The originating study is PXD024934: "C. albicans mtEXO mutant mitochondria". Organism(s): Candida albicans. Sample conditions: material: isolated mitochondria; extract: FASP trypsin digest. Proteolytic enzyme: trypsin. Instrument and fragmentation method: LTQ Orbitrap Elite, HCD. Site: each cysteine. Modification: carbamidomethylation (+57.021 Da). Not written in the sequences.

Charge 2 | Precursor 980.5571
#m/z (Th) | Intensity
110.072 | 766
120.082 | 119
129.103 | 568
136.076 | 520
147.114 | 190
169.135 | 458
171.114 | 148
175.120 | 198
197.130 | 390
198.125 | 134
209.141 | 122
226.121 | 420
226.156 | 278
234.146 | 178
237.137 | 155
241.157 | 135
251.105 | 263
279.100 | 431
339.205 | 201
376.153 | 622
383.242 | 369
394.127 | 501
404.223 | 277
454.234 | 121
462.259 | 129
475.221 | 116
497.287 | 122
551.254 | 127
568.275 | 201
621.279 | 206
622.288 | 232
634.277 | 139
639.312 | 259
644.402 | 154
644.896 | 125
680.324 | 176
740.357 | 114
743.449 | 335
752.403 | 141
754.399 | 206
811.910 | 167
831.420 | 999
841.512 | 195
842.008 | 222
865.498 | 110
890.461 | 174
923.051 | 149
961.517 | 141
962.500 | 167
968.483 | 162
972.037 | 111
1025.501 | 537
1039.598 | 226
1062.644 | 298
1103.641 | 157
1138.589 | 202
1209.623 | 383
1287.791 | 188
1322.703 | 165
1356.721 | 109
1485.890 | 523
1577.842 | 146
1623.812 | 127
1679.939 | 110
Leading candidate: DYPVPTPKPNELLIHVK
Confidence: 99%
Mods: none; Formula: C92H146N22O25; Order taken from the database: P5-T6, P7-K8, P9-I14, H15-V16
Labelled peaks: 110.072 [H immonium], 129.103 [y1-H2O], 136.076 [Y immonium], 147.114 [y1], 251.105 [a2], 279.100 [b2], 376.153 [b3], 383.242 [y3], 454.234 [internal-PNEL], 475.221 [b4], 644.402 [y11²⁺], 743.449 [y13²⁺], 841.512 [y15²⁺], 842.008 [y15²⁺+i], 923.051 [y16²⁺], 972.037 [p-NH3²⁺], 1062.644 [y9], 1287.791 [y11], 1485.890 [y13]